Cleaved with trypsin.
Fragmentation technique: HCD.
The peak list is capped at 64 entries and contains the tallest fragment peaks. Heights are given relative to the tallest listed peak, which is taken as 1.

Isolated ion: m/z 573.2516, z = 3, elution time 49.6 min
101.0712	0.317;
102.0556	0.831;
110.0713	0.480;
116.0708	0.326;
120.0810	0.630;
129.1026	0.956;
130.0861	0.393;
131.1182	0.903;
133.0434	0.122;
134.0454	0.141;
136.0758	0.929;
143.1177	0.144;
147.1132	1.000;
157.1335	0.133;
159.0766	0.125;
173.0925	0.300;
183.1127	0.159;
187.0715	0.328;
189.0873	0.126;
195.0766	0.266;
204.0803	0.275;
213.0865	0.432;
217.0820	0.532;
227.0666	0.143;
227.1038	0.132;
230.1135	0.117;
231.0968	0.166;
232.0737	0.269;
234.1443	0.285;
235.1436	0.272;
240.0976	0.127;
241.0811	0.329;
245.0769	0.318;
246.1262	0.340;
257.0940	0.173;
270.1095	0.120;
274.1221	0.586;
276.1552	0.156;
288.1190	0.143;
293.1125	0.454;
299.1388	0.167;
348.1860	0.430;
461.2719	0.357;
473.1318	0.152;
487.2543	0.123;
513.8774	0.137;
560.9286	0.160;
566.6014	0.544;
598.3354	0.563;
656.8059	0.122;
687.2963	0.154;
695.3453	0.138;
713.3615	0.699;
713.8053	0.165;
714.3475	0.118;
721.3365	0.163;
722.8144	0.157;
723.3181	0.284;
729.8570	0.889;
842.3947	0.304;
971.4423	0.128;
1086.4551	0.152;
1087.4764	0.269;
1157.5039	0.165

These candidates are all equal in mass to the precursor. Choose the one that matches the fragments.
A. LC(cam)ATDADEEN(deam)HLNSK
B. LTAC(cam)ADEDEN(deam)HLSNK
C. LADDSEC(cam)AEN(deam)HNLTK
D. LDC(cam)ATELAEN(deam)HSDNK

A
Number of matched b and y ions: 13 for A, 7 for B, 2 for C and 2 for D.

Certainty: 0.99
Fragment annotation: 147.1132 y1 | 234.1443 y2 | 348.1860 y3 | 461.2719 y4 | 598.3354 y5 | 713.3615 y6 | 842.3947 y7 | 971.4423 y8 | 1086.4551 y9 | 1157.5039 y10 | 687.2963 y12(2+) | 722.8144 y13(2+) | 274.1221 b2 | 129.1026 y1-H2O | 130.0861 y1-NH3 | 695.3453 y6-H2O | 713.8053 y13-H2O(2+) | 246.1262 a2 | 270.1095 internal ATD-H2O | 288.1190 internal ATD | 102.0556 E immonium | 110.0713 H immonium | 133.0434 C(cam) immonium